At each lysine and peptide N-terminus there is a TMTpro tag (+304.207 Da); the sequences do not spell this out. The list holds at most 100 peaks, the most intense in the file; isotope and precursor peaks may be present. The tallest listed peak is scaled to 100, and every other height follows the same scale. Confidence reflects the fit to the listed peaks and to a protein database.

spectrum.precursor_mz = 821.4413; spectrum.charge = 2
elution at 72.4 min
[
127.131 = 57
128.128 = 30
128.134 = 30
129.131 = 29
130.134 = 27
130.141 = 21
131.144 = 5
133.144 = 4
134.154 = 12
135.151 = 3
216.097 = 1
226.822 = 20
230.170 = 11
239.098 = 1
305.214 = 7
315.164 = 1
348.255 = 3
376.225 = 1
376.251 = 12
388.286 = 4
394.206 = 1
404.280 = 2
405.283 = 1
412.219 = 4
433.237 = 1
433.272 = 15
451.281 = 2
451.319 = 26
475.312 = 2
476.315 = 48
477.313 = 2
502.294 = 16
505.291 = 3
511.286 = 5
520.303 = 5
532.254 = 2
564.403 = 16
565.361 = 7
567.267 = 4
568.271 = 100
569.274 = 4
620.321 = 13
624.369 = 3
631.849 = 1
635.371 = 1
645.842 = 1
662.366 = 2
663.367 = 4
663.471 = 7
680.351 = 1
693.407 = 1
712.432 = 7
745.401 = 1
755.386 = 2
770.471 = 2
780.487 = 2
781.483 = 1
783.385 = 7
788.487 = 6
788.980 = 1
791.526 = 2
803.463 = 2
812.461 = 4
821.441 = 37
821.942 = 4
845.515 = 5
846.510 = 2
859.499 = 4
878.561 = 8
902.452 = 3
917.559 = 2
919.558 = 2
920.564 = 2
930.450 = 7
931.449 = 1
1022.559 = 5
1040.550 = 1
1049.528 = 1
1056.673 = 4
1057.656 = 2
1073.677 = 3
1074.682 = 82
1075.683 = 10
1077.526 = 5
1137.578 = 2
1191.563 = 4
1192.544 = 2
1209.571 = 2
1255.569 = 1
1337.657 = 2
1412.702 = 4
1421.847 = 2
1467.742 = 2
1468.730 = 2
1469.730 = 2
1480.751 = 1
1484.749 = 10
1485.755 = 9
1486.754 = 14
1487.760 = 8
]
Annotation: reporter = 127.131; reporter = 128.128; reporter = 128.134; reporter = 129.131; reporter = 130.134; reporter = 130.141; reporter = 131.144; reporter = 133.144; reporter = 134.154; reporter = 135.151; tag ion = 305.214; a1 = 348.255; b1 = 376.251; y1 = 451.319; b2 = 505.291; y2 = 565.361; b3 = 620.321; y3 = 712.432; a4 = 755.386; b4 = 783.385; prec^2 = 821.441; prec^2 iso1 = 821.942; y4 = 859.499; a5 = 902.452; b5 = 930.450; b5 iso1 = 931.449; y5 = 1022.559; a6 = 1049.528; b6 = 1077.526; y6 = 1137.578; b7 = 1191.563
Top candidate: AEDYFFNK, probability 0.99
Molecular formula: C65[13C]14H114N12[15N]4O21
Monoisotopic mass: 1640.8696 Da
Intensity explained: 43%
Cleavages seen: 7 of 7
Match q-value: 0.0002
Observed mass: 1640.868 Da
Residues the ladder does not order: none

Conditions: The proteins were cleaved with trypsin. Instrument | Orbitrap Fusion Lumos.